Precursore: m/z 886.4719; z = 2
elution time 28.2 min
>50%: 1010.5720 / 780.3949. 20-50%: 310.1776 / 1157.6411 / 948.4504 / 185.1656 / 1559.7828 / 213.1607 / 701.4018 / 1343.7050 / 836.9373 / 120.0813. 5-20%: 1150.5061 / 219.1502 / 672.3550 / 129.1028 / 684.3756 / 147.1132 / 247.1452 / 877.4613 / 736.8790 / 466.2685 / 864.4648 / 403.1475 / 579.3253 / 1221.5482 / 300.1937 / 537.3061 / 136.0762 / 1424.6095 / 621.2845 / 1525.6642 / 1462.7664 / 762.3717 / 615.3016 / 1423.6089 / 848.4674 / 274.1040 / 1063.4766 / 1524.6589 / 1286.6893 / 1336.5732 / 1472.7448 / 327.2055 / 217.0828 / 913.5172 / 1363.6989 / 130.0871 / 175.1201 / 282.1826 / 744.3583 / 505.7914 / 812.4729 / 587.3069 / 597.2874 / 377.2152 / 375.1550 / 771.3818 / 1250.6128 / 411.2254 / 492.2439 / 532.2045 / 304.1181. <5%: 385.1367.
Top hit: VLSEGEFPTKFAGVYK
ID confidence: 99%
Competing matches: none
Formula: C84H126N18O24
Calculated monoisotopic mass: 1770.9192 Da
Precursor mass error: +5.6 ppm
Intensity explained: 73%
Bond coverage: 15 of 15
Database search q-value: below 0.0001
Protein: sulfate adenylyltransferase (sat, Q72CI8)
Observed mass: 1770.929 Da
Order not shown by the fragments: none
Fragment assignments: 120.0813 is immonium F; 129.1028 is y(1)-H2O; 130.0871 is y(1)-NH3; 136.0762 is immonium Y; 147.1132 is y(1); 185.1656 is a(2); 213.1607 is b(2); 217.0828 is int SE; 274.1040 is int SEG; 282.1826 is b(3)-H2O; 300.1937 is b(3); 310.1776 is y(2); 327.2055 is int PTK; 403.1475 is int SEGE; 411.2254 is b(4)-H2O; 466.2685 is y(4); 505.7914 is y(9)++; 537.3061 is y(5); 579.3253 is y(10)++; 587.3069 is a(6); 597.2874 is b(6)-H2O; 615.3016 is b(6); 672.3550 is y(12)++; 684.3756 is y(6); 736.8790 is y(13)++; 744.3583 is b(7)-H2O; 762.3717 is b(7); 780.3949 is y(14)++; 812.4729 is y(7); 836.9373 is y(15)++; 877.4613 is precursor-H2O++; 913.5172 is y(8); 1010.5720 is y(9); 1157.6411 is y(10); 1286.6893 is y(11); 1343.7050 is y(12); 1363.6989 is b(13); 1462.7664 is b(14); 1472.7448 is y(13); 1559.7828 is y(14)

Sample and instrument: Species in the dataset: Nitratidesulfovibrio vulgaris str. Hildenborough and Methanococcus maripaludis S2. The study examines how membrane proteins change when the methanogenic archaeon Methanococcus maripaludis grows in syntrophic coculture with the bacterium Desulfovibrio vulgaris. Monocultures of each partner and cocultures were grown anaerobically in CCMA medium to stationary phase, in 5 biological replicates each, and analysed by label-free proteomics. enzyme=trypsin. Recorded with HCD fragmentation (instrument: Orbitrap Exploris 480).